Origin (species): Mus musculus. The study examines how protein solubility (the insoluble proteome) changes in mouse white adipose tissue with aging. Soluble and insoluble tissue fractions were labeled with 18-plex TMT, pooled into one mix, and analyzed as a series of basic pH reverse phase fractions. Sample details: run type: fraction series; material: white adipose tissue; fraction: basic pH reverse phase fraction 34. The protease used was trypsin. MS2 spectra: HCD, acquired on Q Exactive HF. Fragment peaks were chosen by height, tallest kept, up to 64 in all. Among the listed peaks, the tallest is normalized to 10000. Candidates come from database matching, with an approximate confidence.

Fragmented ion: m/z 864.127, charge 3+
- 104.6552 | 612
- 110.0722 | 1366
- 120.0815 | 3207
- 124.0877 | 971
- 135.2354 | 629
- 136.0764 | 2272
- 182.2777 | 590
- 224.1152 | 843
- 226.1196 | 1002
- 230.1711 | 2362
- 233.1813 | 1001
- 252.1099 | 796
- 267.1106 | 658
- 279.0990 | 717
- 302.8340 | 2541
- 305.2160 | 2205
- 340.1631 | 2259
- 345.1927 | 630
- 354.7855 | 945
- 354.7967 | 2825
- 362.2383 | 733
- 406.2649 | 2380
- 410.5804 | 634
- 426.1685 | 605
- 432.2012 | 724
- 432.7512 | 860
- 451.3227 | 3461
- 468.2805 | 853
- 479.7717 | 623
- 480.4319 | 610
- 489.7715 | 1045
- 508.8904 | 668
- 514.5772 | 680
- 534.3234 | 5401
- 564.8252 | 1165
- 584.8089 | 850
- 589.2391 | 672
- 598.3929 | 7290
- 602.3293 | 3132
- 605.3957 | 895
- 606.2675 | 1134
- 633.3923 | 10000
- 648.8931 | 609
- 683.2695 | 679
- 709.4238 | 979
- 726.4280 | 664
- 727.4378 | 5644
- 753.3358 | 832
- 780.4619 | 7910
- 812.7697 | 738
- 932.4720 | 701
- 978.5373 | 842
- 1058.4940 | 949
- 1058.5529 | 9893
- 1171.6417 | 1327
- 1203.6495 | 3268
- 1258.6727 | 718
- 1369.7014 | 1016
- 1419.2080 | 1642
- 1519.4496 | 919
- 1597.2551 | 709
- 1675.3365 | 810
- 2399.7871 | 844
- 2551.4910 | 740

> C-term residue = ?
Residue: lysine (K).

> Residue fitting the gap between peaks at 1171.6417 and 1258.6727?
With a residue mass of 87.0320, serine (S) matches the gap of 87.0310.

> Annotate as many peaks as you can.
ion	m/z
b3	633.3923
b6	1058.5529
b4	780.4619
y2	598.3929
y3	727.4378
b2	534.3234
y1	451.3227
y7	1203.6495
imm. F	120.0815
y7^2	602.3293
b1	406.2649
imm. Y	136.0764
PQN internal	340.1631
cleaved tag	305.2160
imm. H	110.0722
b7	1171.6417
PQNHE internal	606.2675
y5^2	489.7715
b9-H2O	1369.7014
PQ internal	226.1196
y3-H2O	709.4238
a3	605.3957
y4^2	432.7512
NH-CO internal	224.1152
y5	978.5373
PQNHEF internal	753.3358
NH internal	252.1099
b8	1258.6727
YD internal	279.0990
b13^2	932.4720
HE internal	267.1106
FYD internal	426.1685

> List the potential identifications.
(+304.21)-TQVFYDISEPQNHEFK(+304.21) (0.99)

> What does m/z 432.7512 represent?
m/z 432.7512: y4^2, the last 4 residues (HEFK), charge 2+.

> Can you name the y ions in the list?
y1, y2, y3, y4, y5 and y7.

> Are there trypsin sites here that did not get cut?
None present.